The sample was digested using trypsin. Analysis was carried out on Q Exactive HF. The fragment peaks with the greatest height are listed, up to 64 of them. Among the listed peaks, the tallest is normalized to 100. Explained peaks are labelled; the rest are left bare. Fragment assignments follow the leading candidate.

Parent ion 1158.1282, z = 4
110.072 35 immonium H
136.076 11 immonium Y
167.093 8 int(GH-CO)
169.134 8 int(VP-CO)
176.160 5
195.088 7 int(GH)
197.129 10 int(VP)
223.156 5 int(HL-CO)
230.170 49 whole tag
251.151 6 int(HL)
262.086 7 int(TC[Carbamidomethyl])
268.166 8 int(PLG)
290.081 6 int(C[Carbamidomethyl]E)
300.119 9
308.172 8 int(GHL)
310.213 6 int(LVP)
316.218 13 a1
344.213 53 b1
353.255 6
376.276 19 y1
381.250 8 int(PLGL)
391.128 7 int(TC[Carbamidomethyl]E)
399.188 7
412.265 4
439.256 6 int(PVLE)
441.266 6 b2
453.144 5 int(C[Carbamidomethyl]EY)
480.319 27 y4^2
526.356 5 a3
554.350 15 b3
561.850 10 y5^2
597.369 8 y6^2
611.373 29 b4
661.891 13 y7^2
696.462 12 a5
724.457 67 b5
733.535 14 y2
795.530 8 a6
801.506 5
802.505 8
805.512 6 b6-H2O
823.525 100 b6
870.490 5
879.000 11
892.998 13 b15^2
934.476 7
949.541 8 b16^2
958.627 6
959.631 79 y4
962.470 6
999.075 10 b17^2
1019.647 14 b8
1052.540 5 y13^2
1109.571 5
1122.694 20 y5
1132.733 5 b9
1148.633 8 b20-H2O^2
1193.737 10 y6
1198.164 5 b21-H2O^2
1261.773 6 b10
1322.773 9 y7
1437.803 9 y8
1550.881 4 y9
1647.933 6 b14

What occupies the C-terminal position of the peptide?
Lysine, K.

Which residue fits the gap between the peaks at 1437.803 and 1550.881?
Delta = 113.078; match: leucine or isoleucine (L/I) (residue mass 113.084).

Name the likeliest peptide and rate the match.
[TMT6plex]-NPLGLVPVLENSQGHLVTESVITC[Carbamidomethyl]EYLDEAYPEK[TMT6plex]K[TMT6plex]
How sure: high, 99%

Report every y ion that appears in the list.
y1, y2, y4, y5, y6, y7, y8, y9 and y13.

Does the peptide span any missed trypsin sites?
After K34; 1 in total.

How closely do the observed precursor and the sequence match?
Error in ppm: +3.9 (calculated m/z 1158.1237).

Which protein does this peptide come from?
Glutathione S-transferase omega-1 (Gsto1, O09131), residues 67 to 101.